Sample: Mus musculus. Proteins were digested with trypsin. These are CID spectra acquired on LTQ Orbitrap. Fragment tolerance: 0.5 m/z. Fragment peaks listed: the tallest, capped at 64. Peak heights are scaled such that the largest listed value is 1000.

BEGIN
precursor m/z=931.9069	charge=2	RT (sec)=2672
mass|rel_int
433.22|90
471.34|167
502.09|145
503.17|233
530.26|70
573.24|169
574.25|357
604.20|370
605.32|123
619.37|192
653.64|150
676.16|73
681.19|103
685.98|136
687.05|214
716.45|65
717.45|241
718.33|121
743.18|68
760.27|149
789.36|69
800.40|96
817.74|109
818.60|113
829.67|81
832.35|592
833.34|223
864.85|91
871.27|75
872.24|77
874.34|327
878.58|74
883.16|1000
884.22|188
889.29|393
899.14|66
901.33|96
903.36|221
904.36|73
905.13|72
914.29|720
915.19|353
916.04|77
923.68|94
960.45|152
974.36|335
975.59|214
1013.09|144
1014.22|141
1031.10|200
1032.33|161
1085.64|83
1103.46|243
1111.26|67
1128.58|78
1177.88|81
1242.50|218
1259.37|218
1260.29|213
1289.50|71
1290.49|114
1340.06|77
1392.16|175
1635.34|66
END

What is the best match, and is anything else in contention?
DLGSSNWEAADLGNEER
Match confidence: 99%

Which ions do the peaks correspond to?
y3+ at 433.22; y4-NH3+ at 530.26; b6+ at 574.25; y5+ at 604.20; y5+ M+1 at 605.32; y6+ at 717.45; y6+ M+1 at 718.33; b7-NH3+ at 743.18; b7+ at 760.27; y14++ at 789.36; y15++ at 817.74; y7+ at 832.35; y7+ M+1 at 833.34; b8-H2O+ at 871.27; b8-NH3+ at 872.24; y16++ at 874.34; b8+ at 889.29; y8+ at 903.36; y8+ M+1 at 904.36; b9+ at 960.45; y9+ at 974.36; y10+ at 1103.46; b11-H2O+ at 1128.58; b12-NH3+ at 1242.50; b12+ at 1259.37; b12+ M+1 at 1260.29; y11+ at 1289.50

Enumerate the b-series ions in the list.
b6, b7, b8, b9 and b12.